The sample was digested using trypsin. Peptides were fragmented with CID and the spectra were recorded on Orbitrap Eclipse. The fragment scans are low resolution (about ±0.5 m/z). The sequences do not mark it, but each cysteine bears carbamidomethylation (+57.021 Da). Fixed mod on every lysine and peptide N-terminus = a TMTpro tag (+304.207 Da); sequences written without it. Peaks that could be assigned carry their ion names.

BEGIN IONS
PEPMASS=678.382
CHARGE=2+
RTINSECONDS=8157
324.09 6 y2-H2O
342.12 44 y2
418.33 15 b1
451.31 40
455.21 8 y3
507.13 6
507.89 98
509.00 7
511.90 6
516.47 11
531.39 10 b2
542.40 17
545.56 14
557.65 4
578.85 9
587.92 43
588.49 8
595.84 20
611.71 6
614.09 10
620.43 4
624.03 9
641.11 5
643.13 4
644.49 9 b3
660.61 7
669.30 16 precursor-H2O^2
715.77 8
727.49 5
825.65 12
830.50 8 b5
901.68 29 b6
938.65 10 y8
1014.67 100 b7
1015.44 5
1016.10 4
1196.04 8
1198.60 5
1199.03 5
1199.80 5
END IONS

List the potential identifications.
1) LILADALCY | 0.99

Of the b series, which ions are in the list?
b1, b2, b3, b5, b6 and b7.

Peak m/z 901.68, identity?
At m/z 901.68: b6, corresponding to the first 6 residues (LILADA), charge 1+.

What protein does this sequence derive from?
Cytosol aminopeptidase (Lap3, Q9CPY7), residues 369 to 377.